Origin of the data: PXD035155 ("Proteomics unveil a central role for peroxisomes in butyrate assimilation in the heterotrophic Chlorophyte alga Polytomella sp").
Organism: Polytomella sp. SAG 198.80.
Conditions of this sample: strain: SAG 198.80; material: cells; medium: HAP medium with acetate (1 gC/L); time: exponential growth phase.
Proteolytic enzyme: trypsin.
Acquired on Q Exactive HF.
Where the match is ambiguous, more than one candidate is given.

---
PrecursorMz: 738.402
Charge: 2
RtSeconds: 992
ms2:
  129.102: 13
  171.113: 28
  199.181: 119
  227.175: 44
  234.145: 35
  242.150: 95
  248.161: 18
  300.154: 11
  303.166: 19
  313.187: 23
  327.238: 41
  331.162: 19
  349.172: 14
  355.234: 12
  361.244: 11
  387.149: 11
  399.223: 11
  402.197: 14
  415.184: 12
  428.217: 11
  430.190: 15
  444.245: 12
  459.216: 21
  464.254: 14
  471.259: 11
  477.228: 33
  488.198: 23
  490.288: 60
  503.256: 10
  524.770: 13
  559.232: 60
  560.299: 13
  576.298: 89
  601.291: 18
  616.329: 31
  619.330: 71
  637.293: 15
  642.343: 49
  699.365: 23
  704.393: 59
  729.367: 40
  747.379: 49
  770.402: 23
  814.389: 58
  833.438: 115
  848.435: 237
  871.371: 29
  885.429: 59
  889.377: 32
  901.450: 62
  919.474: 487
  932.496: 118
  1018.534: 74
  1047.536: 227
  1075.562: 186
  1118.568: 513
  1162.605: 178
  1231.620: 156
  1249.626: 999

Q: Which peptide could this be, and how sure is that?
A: LISSGVATQEEITK, probability 99%

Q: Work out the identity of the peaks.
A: y1-18 at 129.102; int. VA at 171.113; a2 at 199.181; b2 at 227.175; y2 at 248.161; int. SSGV at 331.162; y3 at 361.244; int. QEE at 387.149; int. ATQE at 430.190; int. TQEE at 488.198; y4 at 490.288; y5 at 619.330; y7 at 848.435; y8 at 919.474; y9 at 1018.534; y10 at 1075.562; y11 at 1162.605; y12-18 at 1231.620; y12 at 1249.626

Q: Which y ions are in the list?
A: y2, y3, y4, y5, y7, y8, y9, y10, y11 and y12.

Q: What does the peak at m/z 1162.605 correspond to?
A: The ion at m/z 1162.605 is y11, corresponding to the last 11 residues (SGVATQEEITK), charge 1+.

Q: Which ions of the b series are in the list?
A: b2.

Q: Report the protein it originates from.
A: 2-oxoglutarate dehydrogenase, mitochondrial (PPAR00522_LOCUS21743, A0A7S0YTI5, Polytomella parva), residues 530 to 543.